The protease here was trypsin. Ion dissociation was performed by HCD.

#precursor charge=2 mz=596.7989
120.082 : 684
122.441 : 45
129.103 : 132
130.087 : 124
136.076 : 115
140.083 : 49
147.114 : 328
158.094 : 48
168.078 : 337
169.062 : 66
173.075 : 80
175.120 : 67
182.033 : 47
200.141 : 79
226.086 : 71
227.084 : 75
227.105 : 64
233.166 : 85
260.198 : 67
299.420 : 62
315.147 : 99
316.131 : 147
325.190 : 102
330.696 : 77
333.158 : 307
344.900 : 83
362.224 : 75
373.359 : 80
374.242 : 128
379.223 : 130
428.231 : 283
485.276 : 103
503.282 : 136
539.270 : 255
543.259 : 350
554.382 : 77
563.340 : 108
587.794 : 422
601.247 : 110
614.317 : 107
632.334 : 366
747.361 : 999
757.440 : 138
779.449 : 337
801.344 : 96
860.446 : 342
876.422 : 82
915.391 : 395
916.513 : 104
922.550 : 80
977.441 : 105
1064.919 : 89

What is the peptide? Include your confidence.
QGFLN(deam)EENLK 99%

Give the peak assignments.
y6+ (747.361) | immonium F (120.082) | prec-H2O++ (587.794) | b8-H2O+ (915.391) | y5+ (632.334) | b5-H2O+ (543.259) | y7+ (860.446) | b2-H2O+ (168.078) | y1+ (147.114) | b3+ (333.158) | b4-H2O+ (428.231) | b3-NH3+ (316.131) | y4+ (503.282) | y1-H2O+ (129.103) | y3+ (374.242) | y1-NH3+ (130.087) | y5-H2O+ (614.317) | y4-H2O+ (485.276) | b3-H2O+ (315.147) | b7-H2O+ (801.344) | y2+ (260.198) | b2-NH3+ (169.062) | a2+ (158.094)